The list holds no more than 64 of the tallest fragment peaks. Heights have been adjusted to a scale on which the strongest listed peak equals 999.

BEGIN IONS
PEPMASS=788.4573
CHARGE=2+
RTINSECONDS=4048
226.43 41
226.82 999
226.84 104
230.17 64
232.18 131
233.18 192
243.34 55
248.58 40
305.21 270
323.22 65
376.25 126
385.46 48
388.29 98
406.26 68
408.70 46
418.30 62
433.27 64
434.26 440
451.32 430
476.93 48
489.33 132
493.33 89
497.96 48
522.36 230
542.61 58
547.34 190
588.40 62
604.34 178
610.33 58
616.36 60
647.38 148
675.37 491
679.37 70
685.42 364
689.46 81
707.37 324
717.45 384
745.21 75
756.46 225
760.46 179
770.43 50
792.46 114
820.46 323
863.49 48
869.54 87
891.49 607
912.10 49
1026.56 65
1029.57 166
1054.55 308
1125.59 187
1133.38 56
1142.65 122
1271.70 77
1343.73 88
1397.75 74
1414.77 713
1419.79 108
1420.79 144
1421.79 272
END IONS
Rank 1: (tmtpro)-ELC(cam)LAYAK(tmtpro)
Chance of being right: 99%
PTMs: a TMTpro tag on the N-terminus, carbamidomethylation on C3 and a TMTpro tag on K8
Calculated mass: 1574.8987 Da
Mass error: +0.8 ppm
Share of listed intensity explained: 44%
Bonds covered: 7 of 7
Source protein: TolQ protein (tolQ, Q6MQI9)
Protein positions: 198-205
Taxon: Bdellovibrio bacteriovorus
Fragment assignments:
305.21,tag ion
406.26,a1
434.26,b1
451.32,y1
522.36,y2
547.34,b2
679.37,a3
685.42,y3
707.37,b3
756.46,y4
792.46,a4
820.46,b4
869.54,y5
891.49,b5
1026.56,a6
1029.57,y6
1054.55,b6
1125.59,b7
1142.65,y7

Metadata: The sample comes from Bdellovibrio bacteriovorus HD100. Recorded for this sample: strain: HD100 and K-12 MG1655; material: cell pellet; genotype: wild type; medium: Ca/HEPES buffer. The proteins were cleaved with trypsin. Instrument = Orbitrap Fusion Lumos.